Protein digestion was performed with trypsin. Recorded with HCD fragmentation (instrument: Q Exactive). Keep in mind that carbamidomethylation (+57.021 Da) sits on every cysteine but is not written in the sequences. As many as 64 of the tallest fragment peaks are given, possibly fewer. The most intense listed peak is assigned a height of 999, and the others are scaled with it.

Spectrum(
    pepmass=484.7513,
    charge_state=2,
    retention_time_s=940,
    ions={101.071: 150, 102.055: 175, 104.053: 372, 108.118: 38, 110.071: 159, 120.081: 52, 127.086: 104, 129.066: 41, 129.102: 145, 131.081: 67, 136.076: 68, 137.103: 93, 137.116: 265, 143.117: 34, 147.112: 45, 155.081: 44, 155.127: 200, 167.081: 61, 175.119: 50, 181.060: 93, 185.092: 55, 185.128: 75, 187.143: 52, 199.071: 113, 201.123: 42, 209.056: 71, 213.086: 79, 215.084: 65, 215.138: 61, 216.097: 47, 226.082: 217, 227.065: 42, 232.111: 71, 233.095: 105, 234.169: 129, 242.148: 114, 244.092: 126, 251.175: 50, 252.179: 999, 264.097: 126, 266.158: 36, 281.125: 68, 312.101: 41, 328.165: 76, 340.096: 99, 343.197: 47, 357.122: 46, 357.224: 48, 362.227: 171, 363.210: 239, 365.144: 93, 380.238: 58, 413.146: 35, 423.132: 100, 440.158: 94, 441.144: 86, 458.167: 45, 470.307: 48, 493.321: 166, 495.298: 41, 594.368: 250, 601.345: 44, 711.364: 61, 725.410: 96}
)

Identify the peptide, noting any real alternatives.
ENMTLQPK[+8.0142] (99%)

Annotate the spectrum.
101.071: Imm-Q; 102.055: a1; 104.053: Imm-M; 137.116: y1-H2O; 155.127: y1; 187.143: TL-CO internal; 215.084: MT-H2O internal; 215.138: TL internal; 216.097: a2; 226.082: b2-H2O; 227.065: b2-NH3; 233.095: MT internal; 234.169: y2-H2O; 242.148: LQ internal; 244.092: b2; 252.179: y2; 343.197: TLQ internal; 357.122: b3-H2O; 362.227: y3-H2O; 363.210: y6++; 380.238: y3; 458.167: b4-H2O; 493.321: y4; 594.368: y5; 725.410: y6